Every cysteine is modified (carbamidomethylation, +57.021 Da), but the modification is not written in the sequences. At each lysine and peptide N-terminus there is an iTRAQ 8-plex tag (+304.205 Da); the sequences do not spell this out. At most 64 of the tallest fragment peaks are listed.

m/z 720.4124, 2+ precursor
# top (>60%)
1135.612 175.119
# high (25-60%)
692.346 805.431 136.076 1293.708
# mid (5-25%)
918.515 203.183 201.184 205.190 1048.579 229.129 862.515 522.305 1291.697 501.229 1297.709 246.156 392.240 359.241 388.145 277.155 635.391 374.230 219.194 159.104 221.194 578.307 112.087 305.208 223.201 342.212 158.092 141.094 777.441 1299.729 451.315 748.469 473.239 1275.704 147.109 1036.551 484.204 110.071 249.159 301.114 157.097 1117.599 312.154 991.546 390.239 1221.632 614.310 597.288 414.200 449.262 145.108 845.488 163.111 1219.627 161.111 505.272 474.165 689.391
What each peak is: 175.119 = y1 +R, 246.156 = y2 +A, 359.241 = y3 +L, 522.305 = y4 +Y, 635.391 = y5 +L, 748.469 = y6 +L, 862.515 = y7 +N, 991.546 = y8 +E, 1048.579 = y9 +G, 392.240 = b1 +S, 449.262 = b2 +G, 578.307 = b3 +E, 692.346 = b4 +N, 805.431 = b5 +L, 918.515 = b6 +L, 158.092 = y1-NH3, 229.129 = y2-NH3, 342.212 = y3-NH3, 505.272 = y4-NH3, 845.488 = y7-NH3, 777.441 = a5, 249.159 = LY-CO internal, 277.155 = LY internal, 301.114 = GEN internal, 390.239 = LLY internal, 414.200 = GENL internal, 112.087 = R-NH3 immonium, 136.076 = Y immonium
Plausible peptides:
* SGENLLYLAR - 99%
Share of listed intensity explained: 51%
Cleavages seen: 9 of 9
From protein: Photosystem I reaction center subunit II (psaD, A0A6B9XSC4)
Measured neutral mass: 1438.810 Da

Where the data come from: The sample derives from Phaeodactylum tricornutum. Sample details: material: cells. The protease here was trypsin. Source instrument: LTQ Orbitrap Velos.